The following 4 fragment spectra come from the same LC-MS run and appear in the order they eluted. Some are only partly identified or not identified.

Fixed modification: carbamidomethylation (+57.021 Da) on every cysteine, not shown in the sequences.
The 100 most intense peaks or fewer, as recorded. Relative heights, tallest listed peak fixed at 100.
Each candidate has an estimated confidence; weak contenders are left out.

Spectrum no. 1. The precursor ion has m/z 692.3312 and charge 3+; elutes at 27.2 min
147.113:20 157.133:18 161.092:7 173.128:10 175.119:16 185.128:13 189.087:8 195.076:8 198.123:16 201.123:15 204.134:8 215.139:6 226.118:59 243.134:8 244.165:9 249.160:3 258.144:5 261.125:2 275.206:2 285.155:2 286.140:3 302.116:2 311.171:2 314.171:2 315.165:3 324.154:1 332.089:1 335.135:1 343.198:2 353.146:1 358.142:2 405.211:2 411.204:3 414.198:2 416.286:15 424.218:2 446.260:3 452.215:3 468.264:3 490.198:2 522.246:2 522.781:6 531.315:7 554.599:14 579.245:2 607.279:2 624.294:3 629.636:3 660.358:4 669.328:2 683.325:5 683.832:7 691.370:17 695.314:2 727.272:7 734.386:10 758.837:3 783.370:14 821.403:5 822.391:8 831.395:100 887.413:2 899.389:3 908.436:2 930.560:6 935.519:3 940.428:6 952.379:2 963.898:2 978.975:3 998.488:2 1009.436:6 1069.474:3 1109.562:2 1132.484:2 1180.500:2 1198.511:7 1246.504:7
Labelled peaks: 147.113 -> y1 +K, 416.286 -> y4 +GLV, 531.315 -> y5 +N(deam), 660.358 -> y6 +E, 935.519 -> y8 +FK, 468.264 -> y8(2+), 831.395 -> y14(2+), 629.636 -> y16(3+) +PQ, 189.087 -> b2 +TS, 286.140 -> b3 +P, 414.198 -> b4 +Q, 822.391 -> y14-18(2+), 161.092 -> a2, 258.144 -> a3, 324.154 -> int PPE, 405.211 -> int FKE, 452.215 -> int QPPE, 727.272 -> int PPEQCD
Hits:
* TSPQPPEQCDFKEN(deam)GLVK	strong, 90%

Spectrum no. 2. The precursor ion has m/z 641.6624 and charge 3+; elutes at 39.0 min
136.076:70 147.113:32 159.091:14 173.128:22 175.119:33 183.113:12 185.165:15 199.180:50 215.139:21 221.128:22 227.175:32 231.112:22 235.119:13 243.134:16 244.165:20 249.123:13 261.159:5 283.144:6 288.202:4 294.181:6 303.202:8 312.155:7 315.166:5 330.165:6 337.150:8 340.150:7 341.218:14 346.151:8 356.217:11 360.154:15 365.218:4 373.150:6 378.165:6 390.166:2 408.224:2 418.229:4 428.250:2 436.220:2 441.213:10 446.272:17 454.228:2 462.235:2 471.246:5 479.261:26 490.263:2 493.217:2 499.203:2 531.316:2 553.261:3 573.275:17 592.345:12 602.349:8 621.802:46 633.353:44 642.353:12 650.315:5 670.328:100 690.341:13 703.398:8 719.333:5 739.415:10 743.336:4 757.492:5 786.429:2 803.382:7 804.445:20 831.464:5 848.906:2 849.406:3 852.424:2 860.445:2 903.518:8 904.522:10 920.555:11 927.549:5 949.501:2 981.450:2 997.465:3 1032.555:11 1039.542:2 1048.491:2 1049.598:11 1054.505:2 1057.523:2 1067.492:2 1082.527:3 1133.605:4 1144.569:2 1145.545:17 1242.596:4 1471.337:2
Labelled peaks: 175.119 -> y1 +R, 446.272 -> y4 +LGT, 690.341 -> y6 +ED, 1048.491 -> y9 +KDN(deam), 1145.545 -> y10 +P, 573.275 -> y10(2+), 1242.596 -> y11 +P, 621.802 -> y11(2+), 670.328 -> y12(2+) +P, 848.906 -> y15(2+) +ELD, 227.175 -> b2 +LL, 356.217 -> b3 +E, 719.333 -> y13-17(2+), 199.180 -> a2, 471.246 -> int LELD, 553.261 -> int PPKDN(deam), 650.315 -> int PPPKDN(deam), 849.406 -> y15(2+) iso1
Hits:
* LLELDPPPKDN(deam)EDLGTR	strong, 95%

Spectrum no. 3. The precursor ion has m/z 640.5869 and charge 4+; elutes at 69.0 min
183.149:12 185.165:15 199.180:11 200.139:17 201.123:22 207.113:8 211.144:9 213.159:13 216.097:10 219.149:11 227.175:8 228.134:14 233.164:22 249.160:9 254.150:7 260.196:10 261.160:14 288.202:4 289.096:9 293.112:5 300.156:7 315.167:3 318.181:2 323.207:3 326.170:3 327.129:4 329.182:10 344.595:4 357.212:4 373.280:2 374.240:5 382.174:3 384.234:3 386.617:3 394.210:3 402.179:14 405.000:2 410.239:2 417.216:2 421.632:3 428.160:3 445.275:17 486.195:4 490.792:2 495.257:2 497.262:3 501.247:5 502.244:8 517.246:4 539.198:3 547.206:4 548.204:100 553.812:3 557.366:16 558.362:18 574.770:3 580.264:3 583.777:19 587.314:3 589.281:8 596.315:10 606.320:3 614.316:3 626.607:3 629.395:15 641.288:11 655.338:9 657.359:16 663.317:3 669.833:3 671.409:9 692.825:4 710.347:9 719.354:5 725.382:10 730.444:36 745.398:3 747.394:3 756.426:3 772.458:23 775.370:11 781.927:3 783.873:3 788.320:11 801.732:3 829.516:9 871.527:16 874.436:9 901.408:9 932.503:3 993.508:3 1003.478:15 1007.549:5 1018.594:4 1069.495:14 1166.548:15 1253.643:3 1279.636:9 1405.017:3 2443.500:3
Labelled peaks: 260.196 -> y2 +LK, 374.240 -> y3 +N, 445.275 -> y4 +A, 558.362 -> y5 +I, 629.395 -> y6 +A, 730.444 -> y7 +T, 829.516 -> y8 +V, 228.134 -> b3 +LGG, 384.234 -> b4 +R, 745.398 -> b7 +PTY, 874.436 -> b8 +E, 1003.478 -> b9 +E, 502.244 -> b9(2+), 1166.548 -> b10 +Y, 583.777 -> b10(2+), 1279.636 -> b11 +L, 719.354 -> b13(2+) +GT, 783.873 -> b14(2+) +E, 357.212 -> y3-17, 574.770 -> b10-18(2+), 710.347 -> b13-18(2+), 775.370 -> b14-17(2+), 200.139 -> a3
Hits:
* LGGRPTYEEYLGTEYVTAIANLK picked at isotope +1	very strong, 99%

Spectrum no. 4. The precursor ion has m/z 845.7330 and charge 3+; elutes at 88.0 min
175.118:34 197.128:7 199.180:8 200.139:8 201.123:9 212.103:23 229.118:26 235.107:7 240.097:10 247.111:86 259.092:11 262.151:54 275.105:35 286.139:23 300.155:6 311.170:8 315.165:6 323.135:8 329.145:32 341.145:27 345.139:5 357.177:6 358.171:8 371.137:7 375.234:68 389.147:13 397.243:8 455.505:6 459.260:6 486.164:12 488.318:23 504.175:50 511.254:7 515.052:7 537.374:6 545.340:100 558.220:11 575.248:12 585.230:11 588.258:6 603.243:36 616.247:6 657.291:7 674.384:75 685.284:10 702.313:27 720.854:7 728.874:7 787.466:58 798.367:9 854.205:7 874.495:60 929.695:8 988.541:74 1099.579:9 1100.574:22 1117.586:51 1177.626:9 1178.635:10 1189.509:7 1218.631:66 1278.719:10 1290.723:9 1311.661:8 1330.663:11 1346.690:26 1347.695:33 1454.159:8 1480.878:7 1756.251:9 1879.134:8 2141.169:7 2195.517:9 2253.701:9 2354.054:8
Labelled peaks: 175.118 -> y1 +R, 262.151 -> y2 +S, 375.234 -> y3 +I, 488.318 -> y4 +L, 545.340 -> y5 +G, 674.384 -> y6 +E, 787.466 -> y7 +L, 874.495 -> y8 +S, 988.541 -> y9 +N, 1117.586 -> y10 +E, 1218.631 -> y11 +T, 1346.690 -> y12 +Q, 389.147 -> b3 +CLN(deam), 504.175 -> b4 +D, 603.243 -> b5 +V, 702.313 -> b6 +V, 1189.509 -> b10, 1099.579 -> y10-18, 728.874 -> y13-18(2+), 371.137 -> b3-18, 486.164 -> b4-18, 585.230 -> b5-18, 685.284 -> b6-17, 575.248 -> a5, 201.123 -> int SL, 229.118 -> int LN(deam), 259.092 -> int EE, 300.155 -> int LEG, 315.165 -> int NSL, 345.139 -> int TEN, 358.171 -> int TQQ, 1347.695 -> y12 iso1
Hits:
* CLN(deam)DVVEETQQTENSLEGLISR	moderate, 70%
* anything else	very weak, 30%

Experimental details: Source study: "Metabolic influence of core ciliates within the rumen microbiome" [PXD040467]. Derived from Bos taurus. Rumen fluid bead-beaten in SDS/DTT lysis buffer, brief SDS-PAGE clean-up, in-gel reduction, alkylation and trypsin digestion, C18 ZipTip; nano-LC-MS/MS on Q Exactive HF, label-free quantification (FragPipe/IonQuant). Sample conditions: material: rumen fluid; extract: SDS lysate, in-gel tryptic digest. The protease used was trypsin. MS/MS acquired on Q Exactive HF.